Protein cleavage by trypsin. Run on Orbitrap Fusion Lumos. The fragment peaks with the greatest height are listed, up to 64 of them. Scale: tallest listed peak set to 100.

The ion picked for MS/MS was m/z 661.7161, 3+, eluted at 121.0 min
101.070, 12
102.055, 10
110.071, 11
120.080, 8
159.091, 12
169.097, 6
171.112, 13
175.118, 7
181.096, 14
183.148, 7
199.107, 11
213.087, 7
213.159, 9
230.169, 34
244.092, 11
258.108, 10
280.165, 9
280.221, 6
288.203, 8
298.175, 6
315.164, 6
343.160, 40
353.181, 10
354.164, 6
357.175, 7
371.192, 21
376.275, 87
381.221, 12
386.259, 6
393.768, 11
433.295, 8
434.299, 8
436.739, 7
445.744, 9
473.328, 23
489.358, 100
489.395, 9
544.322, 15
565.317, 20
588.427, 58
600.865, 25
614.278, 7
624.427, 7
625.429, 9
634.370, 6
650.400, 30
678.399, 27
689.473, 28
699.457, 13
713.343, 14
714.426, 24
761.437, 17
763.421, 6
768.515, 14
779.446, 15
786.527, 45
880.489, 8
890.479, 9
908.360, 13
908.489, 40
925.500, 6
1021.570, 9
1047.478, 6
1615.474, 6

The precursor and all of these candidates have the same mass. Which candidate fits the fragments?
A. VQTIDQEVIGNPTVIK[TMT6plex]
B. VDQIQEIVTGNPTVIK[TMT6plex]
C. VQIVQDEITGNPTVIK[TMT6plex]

Chosen: B (VDQIQEIVTGNPTVIK[TMT6plex]).

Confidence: 99%
Peak labels: 376.275 = y1, 489.358 = y2, 588.427 = y3, 689.473 = y4, 786.527 = y5, 393.768 = y5 2+, 343.160 = b3, 713.343 = b6, 925.500 = b8, 768.515 = y5-H2O, 315.164 = a3, 171.112 = PT-CO internal, 181.096 = PT-H2O internal, 199.107 = PT internal, 213.159 = IV internal, 244.092 = DQ internal, 258.108 = QE internal, 280.165 = PTV-H2O internal, 298.175 = PTV internal, 353.181 = IQE-H2O internal, 357.175 = DQI internal, 371.192 = IQE internal, 101.070 = imm Q, 102.055 = imm E, 230.169 = whole tag